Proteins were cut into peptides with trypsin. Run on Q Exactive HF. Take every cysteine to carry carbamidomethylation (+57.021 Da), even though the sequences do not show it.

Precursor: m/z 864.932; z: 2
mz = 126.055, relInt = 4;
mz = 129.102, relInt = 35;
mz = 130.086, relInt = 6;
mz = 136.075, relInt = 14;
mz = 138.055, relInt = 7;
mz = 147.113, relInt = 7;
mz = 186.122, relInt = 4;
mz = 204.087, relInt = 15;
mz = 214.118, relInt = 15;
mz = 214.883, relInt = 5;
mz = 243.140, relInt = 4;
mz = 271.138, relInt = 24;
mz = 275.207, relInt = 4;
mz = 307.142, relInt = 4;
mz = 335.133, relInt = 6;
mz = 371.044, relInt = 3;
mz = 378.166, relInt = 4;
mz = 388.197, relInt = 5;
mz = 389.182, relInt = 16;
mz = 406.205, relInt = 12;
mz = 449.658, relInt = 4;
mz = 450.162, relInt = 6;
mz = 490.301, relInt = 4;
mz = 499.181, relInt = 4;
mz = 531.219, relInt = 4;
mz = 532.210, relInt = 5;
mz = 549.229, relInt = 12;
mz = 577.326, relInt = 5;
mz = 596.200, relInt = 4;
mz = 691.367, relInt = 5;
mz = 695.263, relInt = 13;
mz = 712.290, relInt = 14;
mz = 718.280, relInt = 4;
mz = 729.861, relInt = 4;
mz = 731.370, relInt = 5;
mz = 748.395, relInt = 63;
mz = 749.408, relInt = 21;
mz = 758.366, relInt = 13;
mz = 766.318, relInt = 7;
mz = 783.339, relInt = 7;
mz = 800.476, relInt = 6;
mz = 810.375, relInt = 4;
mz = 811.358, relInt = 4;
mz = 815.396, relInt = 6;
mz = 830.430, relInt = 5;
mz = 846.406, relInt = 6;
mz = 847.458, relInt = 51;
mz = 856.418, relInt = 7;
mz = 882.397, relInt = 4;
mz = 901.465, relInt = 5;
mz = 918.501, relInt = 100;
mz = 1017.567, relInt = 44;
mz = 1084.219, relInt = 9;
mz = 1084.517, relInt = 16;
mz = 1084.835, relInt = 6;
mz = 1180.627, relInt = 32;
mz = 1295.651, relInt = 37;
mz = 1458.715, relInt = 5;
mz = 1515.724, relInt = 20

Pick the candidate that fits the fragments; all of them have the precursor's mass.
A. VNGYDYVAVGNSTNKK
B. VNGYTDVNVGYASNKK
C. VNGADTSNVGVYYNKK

A

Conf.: high
Fragment annotation:
  129.102 y1-H2O
  130.086 y1-NH3
  136.075 immonium Y
  147.113 y1
  186.122 a2
  214.118 b2
  271.138 b3
  275.207 y2
  335.133 int. NGY
  378.166 int. DYV
  450.162 int. NGYD
  490.301 y4
  499.181 int. GYDY
  531.219 b5-H2O
  532.210 b5-NH3
  549.229 b5
  577.326 y5
  691.367 y6
  695.263 b6-NH3
  712.290 b6
  729.861 y13++
  731.370 y7-NH3
  748.395 y7
  758.366 y14++
  811.358 b7
  815.396 y15++
  830.430 y8-NH3
  847.458 y8
  856.418 precursor-NH3++
  882.397 b8
  901.465 y9-NH3
  918.501 y9
  1017.567 y10
  1180.627 y11
  1295.651 y12
  1458.715 y13
  1515.724 y14